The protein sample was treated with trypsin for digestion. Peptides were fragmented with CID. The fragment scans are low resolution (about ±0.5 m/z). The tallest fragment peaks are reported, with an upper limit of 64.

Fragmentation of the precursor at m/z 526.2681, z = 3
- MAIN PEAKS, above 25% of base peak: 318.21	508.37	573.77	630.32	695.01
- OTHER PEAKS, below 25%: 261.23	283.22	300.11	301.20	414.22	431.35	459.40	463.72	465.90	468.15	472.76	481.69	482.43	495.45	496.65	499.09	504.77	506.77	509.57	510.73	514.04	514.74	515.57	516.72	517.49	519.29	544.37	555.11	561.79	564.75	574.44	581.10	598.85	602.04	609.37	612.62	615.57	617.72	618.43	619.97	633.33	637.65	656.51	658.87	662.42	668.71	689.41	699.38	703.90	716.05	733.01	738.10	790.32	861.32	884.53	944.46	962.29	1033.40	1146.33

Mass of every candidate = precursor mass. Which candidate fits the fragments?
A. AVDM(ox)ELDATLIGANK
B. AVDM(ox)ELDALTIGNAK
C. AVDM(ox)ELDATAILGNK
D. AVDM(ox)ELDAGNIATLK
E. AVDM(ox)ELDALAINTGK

Select C (AVDM(ox)ELDATAILGNK). Matched ions (b and y): 9 for A, 6 for B, 14 for C, 6 for D and 6 for E.

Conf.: 99%
Ions assigned:
* 261.23 = y(2)
* 318.21 = y(3)
* 544.37 = y(5)
* 508.37 = y(10)^2
* 703.90 = y(13)^2
* 790.32 = b(7)
* 861.32 = b(8)
* 962.29 = b(9)
* 481.69 = b(9)^2
* 1033.40 = b(10)
* 1146.33 = b(11)
* 573.77 = b(11)^2
* 630.32 = b(12)^2
* 658.87 = b(13)^2
* 301.20 = y(3)-17
* 414.22 = y(4)-17
* 695.01 = y(13)-18^2
* 944.46 = b(9)-18
* 431.35 = y(4) or b(8)^2